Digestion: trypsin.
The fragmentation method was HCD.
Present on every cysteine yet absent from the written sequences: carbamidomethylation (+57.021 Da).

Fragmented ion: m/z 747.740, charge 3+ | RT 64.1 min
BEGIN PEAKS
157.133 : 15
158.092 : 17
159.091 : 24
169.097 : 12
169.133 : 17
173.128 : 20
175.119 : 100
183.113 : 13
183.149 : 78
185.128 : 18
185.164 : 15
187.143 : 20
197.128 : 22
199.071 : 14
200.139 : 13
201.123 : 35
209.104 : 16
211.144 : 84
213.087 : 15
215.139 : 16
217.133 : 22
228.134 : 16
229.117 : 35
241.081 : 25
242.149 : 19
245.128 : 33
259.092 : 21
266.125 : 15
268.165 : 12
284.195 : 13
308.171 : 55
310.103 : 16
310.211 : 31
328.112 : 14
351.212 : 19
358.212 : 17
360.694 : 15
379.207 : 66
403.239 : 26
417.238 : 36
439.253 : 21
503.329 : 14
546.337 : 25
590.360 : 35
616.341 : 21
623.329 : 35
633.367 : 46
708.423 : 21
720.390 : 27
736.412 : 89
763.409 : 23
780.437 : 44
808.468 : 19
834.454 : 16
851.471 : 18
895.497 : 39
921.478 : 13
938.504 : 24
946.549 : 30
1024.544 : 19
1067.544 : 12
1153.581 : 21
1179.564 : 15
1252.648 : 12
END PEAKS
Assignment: LGHAPFIPLVEESAFSSLK[+43.0058]R, highly likely, 90%
Calculated monoisotopic mass: 2240.1954 Da | Explained intensity: 68% | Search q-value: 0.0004 | Residues whose order the peaks leave open: L1-H3, P5-F6, V10-E11, S17-K19
Peak identities:
ion	m/z
y1	175.119
y4	546.337
y5	633.367
y6	780.437
y7	851.471
y8	938.504
y9	1067.544
b3	308.171
b4	379.207
b6	623.329
b7	736.412
b8++	417.238
b9	946.549
y1-NH3	158.092
y5-NH3	616.341
y6-NH3	763.409
y8-NH3	921.478
y10-NH3	1179.564
a4	351.212
internal AP	169.097
internal SL-CO	173.128
internal SL-H2O	183.113
internal IP-CO	183.149
internal SL	201.123
internal HA	209.104
internal IP	211.144
internal PF-CO	217.133
internal VE	229.117
internal EE-H2O	241.081
internal PF	245.128
internal EE	259.092
internal GHA	266.125
internal PLV	310.211
internal PFI	358.212
internal PLVE	439.253